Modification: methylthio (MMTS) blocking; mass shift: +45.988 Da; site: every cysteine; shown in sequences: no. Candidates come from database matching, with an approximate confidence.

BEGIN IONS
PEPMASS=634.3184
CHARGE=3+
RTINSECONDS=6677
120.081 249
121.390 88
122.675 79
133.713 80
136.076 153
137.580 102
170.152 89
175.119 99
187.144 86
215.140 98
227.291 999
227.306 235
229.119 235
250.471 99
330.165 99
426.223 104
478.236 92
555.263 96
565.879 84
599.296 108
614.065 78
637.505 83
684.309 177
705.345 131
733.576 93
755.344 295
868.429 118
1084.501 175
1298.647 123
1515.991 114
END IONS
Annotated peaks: y7 = 755.34 | imm(F) = 120.08 | b2 = 229.12 | y6 = 684.31 | y10 = 1084.50 | y13-17^2 = 705.35 | y12 = 1298.65 | y8 = 868.43 | y11^2 = 599.30 | y4 = 426.22 | int(LES) = 330.17 | y1 = 175.12 | int(TL) = 215.14 | y5 = 555.26 | y9^2 = 478.24 | int(TL-28) = 187.14
Leading candidate: IDVFQTLESLAEEHGGR
Match probability: 99%
Modified residues: none; Chemical formula: C82H129N23O29; Calculated monoisotopic mass: 1899.9327 Da; Matched intensity: 49%; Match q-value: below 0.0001; Measured neutral mass: 1899.933 Da; Order taken from the database: I1-D2, V3-Q5, H14-G16

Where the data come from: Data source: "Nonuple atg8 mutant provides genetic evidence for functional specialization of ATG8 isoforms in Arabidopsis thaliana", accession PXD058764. In terms of species, the sample is from Arabidopsis thaliana. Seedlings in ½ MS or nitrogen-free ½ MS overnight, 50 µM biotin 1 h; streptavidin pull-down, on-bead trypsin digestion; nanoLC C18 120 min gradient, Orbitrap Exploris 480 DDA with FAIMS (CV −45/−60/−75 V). Sample details: strain: Col-0; material: seedlings, 7-day-old; extract: streptavidin pull-down of biotinylated proteins, on-bead trypsin digest. Proteolytic enzyme: trypsin. Fragmentation by HCD; spectra measured on Orbitrap Exploris 480.